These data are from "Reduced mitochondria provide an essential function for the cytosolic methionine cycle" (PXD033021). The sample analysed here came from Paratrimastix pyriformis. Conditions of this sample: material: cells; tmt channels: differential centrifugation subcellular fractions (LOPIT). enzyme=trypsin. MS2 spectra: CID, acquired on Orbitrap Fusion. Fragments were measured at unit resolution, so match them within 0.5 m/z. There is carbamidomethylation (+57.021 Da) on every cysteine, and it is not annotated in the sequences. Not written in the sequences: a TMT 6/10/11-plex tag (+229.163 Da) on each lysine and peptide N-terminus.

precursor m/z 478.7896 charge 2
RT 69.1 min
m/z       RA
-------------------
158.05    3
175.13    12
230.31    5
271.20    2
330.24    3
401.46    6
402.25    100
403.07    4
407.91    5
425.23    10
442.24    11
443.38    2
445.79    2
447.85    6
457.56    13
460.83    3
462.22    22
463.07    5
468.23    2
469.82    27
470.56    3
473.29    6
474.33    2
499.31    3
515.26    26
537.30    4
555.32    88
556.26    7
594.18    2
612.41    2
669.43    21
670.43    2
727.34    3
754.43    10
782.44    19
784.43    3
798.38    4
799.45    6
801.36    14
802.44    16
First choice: GDIPGIR [99%]
PTMs: only the fixed ones; Theoretical neutral mass: 955.5654 Da; Error: -0.8 ppm; From protein: 40S ribosomal protein S23 (PAPYR_5331, A0ABQ8UK59); Protein positions: 626-632; Stretches of unproven order: G1-D2
Peak assignments: y1 +R at 175.13 | y4 +PGI at 442.24 | y5 +I at 555.32 | b2 +GD at 402.25 | b3 +I at 515.26 | b4 +P at 612.41 | b5 +G at 669.43 | b6 +I at 782.44 | y1-NH3 at 158.05 | y2-NH3 at 271.20 | y4-NH3 at 425.23 | y5-H2O at 537.30 | a6 at 754.43 | precursor-H2O++ at 469.82 | b2 isotope at 403.07 | y4 isotope at 443.38 | y5 isotope at 556.26